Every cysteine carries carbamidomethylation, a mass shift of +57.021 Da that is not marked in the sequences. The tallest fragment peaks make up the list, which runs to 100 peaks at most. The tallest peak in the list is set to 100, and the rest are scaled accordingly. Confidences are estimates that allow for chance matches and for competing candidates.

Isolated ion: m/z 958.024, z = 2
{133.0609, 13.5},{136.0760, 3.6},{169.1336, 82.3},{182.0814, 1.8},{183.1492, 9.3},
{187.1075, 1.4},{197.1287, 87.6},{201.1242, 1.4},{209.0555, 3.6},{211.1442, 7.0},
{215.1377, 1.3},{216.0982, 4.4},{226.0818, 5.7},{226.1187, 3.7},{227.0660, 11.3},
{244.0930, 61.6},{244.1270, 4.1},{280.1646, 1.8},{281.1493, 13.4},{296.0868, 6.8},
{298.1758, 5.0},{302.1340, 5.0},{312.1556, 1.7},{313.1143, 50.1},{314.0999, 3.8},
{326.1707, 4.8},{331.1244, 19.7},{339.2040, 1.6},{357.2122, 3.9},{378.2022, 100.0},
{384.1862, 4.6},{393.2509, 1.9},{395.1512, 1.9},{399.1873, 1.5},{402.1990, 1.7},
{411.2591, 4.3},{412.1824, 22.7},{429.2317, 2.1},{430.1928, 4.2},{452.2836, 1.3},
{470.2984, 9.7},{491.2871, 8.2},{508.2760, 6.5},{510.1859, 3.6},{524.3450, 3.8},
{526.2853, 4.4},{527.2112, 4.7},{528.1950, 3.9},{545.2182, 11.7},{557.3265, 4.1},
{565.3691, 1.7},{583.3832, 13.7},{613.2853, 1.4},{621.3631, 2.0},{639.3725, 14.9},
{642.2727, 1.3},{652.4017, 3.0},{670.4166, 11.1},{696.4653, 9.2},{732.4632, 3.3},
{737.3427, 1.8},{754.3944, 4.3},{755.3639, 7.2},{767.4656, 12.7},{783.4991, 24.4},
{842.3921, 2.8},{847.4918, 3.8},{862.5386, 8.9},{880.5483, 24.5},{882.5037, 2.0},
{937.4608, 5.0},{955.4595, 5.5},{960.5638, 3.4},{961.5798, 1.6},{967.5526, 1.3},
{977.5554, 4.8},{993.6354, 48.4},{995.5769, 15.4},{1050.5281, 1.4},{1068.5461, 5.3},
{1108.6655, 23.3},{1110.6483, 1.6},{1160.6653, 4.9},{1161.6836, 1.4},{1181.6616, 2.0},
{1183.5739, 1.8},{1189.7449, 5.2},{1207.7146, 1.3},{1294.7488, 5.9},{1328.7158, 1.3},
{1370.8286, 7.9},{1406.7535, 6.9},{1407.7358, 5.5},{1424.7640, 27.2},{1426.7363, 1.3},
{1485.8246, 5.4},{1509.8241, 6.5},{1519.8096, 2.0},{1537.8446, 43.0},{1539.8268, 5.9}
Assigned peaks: [(182.0814, "y1"), (281.1493, "y2"), (378.2022, "y3"), (491.2871, "y4"), (732.4632, "y6"), (847.4918, "y7"), (960.5638, "y8"), (1370.8286, "y12"), (244.0930, "b2"), (331.1244, "b3"), (430.1928, "b4"), (545.2182, "b5"), (642.2727, "b6"), (755.3639, "b7"), (842.3921, "b8"), (1068.5461, "b10"), (1183.5739, "b11"), (1424.7640, "b13"), (1537.8446, "b14"), (226.0818, "b2-H2O"), (227.0660, "b2-NH3"), (313.1143, "b3-H2O"), (314.0999, "b3-NH3"), (412.1824, "b4-H2O"), (527.2112, "b5-H2O"), (528.1950, "b5-NH3"), (737.3427, "b7-H2O"), (937.4608, "b9-H2O"), (1406.7535, "b13-H2O"), (1407.7358, "b13-NH3"), (216.0982, "a2"), (402.1990, "a4"), (169.1336, "PV-CO internal"), (183.1492, "PI-CO internal"), (187.1075, "SV internal"), (197.1287, "PV internal"), (201.1242, "IS internal"), (211.1442, "PI internal"), (244.1270, "DK internal"), (280.1646, "PIS-H2O internal"), (298.1758, "PIS internal"), (302.1340, "SVD internal"), (312.1556, "VDP internal"), (326.1707, "DPI internal"), (357.2122, "LDK internal"), (399.1873, "SVDP internal"), (411.2591, "PISL internal"), (429.2317, "SLLD internal"), (470.2984, "LLDK internal"), (524.3450, "PISLL internal"), (639.3725, "PISLLD internal"), (136.0760, "imm Y")]
Sequences that fit:
#1 DQSVDPISLLDKLLPVY (99%)
Mods: none
Chemical formula: C88H143N19O28
Intensity explained: 69%
Measured neutral mass: 1914.033 Da

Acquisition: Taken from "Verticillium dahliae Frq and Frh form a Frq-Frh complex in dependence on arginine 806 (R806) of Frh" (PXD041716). Species sampled: Verticillium dahliae JR2. Experimental condition: strain: JR2; material: mycelium; medium: simulated xylem medium; time: 2 days; extract: GFP pull-down eluate. The peptides result from digestion with trypsin. Tandem mass spectra were obtained on Q Exactive HF. Multiply charged fragments may be listed at their singly charged m/z, since the data were charge-deconvoluted.